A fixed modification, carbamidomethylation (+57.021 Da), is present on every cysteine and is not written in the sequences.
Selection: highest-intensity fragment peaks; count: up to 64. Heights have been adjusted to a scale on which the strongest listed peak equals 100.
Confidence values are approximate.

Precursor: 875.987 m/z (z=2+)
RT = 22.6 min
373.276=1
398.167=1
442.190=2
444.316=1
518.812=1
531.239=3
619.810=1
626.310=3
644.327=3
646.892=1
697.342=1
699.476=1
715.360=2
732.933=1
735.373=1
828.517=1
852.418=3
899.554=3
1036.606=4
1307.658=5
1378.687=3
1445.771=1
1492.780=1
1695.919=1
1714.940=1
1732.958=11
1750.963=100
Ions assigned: y3 at 373.276, b5-H2O at 442.190, y4 at 444.316, y10²⁺ at 518.812, b6 at 531.239, b7-H2O at 626.310, b7 at 644.327, b8-H2O at 697.342, y7 at 699.476, b8 at 715.360, y8 at 828.517, b9 at 852.418, y9 at 899.554, y10 at 1036.606, b14 at 1307.658, b15 at 1378.687, prec at 1750.963
Best candidate: ETGTAALAHAEALAALLK
Confidence in the match: 90%
Modified residues: none
Chemical formula: C77H131N21O25
Theoretical neutral mass: 1749.9625 Da
Intensity explained: 87%
Cleavages seen: 8 of 17
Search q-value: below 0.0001
From protein: Phage holin family protein (Amuc_0163, B2ULW3)
Residues: 31-48
Taxon: Akkermansia muciniphila
Order taken from the database: E1-A6, A12-A14, L16-K18

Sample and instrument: This sample is of Akkermansia muciniphila ATCC BAA-835 origin. Sample conditions: strain: ATCC BAA-835; treatment: monoculture; medium: BHI base medium; material: cell pellet; time: 24 h. Proteins were subjected to digestion with trypsin. Data acquired on timsTOF Pro.